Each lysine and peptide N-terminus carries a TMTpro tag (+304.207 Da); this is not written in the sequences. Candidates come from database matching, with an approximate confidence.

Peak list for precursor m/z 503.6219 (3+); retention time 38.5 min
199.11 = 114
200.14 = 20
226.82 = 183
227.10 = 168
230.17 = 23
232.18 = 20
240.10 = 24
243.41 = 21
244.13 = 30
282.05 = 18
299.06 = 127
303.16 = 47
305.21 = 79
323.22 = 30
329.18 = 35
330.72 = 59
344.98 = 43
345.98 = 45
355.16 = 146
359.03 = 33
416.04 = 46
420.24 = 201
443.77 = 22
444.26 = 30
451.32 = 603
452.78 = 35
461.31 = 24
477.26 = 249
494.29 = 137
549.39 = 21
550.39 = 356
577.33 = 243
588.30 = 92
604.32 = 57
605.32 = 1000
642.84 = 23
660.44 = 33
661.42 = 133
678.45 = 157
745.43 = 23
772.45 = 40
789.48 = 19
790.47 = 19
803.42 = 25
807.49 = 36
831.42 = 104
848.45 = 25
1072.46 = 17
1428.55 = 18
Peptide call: N[+0.9840]GQPEQVK (prob. 0.99)
Calculated mass: 1507.8492 Da
Bond coverage: 7 of 7
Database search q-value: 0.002
Protein's organism: Bdellovibrio bacteriovorus
Measured neutral mass: 1507.844 Da
Residues whose order the peaks leave open: none
Explained peaks:
199.11 = 114 = internal-PE-CO
200.14 = 20 = ?
226.82 = 183 = ?
227.10 = 168 = internal-PE
230.17 = 23 = ?
232.18 = 20 = ?
240.10 = 24 = ?
243.41 = 21 = ?
244.13 = 30 = ?
282.05 = 18 = ?
299.06 = 127 = ?
303.16 = 47 = ?
305.21 = 79 = tag ion
323.22 = 30 = ?
329.18 = 35 = ?
330.72 = 59 = ?
344.98 = 43 = ?
345.98 = 45 = ?
355.16 = 146 = internal-QPE
359.03 = 33 = ?
416.04 = 46 = ?
420.24 = 201 = b1
443.77 = 22 = y5-H2O++
444.26 = 30 = y5-NH3++
451.32 = 603 = y1
452.78 = 35 = y5++
461.31 = 24 = ?
477.26 = 249 = b2
494.29 = 137 = ?
549.39 = 21 = ?
550.39 = 356 = y2
577.33 = 243 = a3
588.30 = 92 = b3-NH3
604.32 = 57 = ?
605.32 = 1000 = b3
642.84 = 23 = ?
660.44 = 33 = y3-H2O
661.42 = 133 = y3-NH3
678.45 = 157 = y3
745.43 = 23 = ?
772.45 = 40 = ?
789.48 = 19 = y4-H2O
790.47 = 19 = y4-NH3
803.42 = 25 = a5
807.49 = 36 = y4
831.42 = 104 = b5
848.45 = 25 = ?
1072.46 = 17 = ?
1428.55 = 18 = ?

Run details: Protein digestion was performed with trypsin. Acquisition was done on Orbitrap Fusion Lumos.